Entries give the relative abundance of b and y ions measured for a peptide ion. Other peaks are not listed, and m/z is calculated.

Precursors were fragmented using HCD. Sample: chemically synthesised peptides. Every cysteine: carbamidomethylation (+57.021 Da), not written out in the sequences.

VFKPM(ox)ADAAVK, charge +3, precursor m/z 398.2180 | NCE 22
147.11 32 y1
246.18 6 y2
247.14 22 b2
317.22 2 y3
388.26 22 y4
403.20 5 b7²⁺
409.71 135 y8²⁺
438.72 5 b8²⁺
473.75 305 y9²⁺
503.28 6 y5
547.29 999 y10²⁺
574.32 11 y6
721.35 2 y7
818.41 225 y8
876.43 3 b8
947.47 28 b9

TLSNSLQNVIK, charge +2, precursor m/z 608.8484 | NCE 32
147.11 225 y1
215.14 725 b2
260.20 184 y2
301.19 12 y5²⁺
302.17 102 b3
357.73 2 y6²⁺
359.27 58 y3
401.25 5 y7²⁺
416.21 12 b4
473.31 195 y4
501.78 10 y9²⁺
503.25 21 b5
558.32 5 y10²⁺
601.37 210 y5
616.33 7 b6
714.45 172 y6
801.48 248 y7
858.43 6 b8
915.53 201 y8
957.50 12 b9
1002.56 999 y9
1115.64 10 y10

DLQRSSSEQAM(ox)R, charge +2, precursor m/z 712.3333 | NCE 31
175.12 154 y1
229.12 44 b2
357.18 23 b3
393.19 29 y3
513.28 80 b4
516.24 26 b9²⁺
521.25 106 y4
534.25 37 y9²⁺
551.76 37 b10²⁺
598.28 20 y10²⁺
600.31 18 b5
625.28 17 b11²⁺
654.82 999 y11²⁺
687.34 30 b6
737.32 32 y6
774.37 21 b7
824.36 36 y7
903.42 147 b8
911.39 87 y8
1031.48 61 b9
1102.51 70 b10
1249.55 50 b11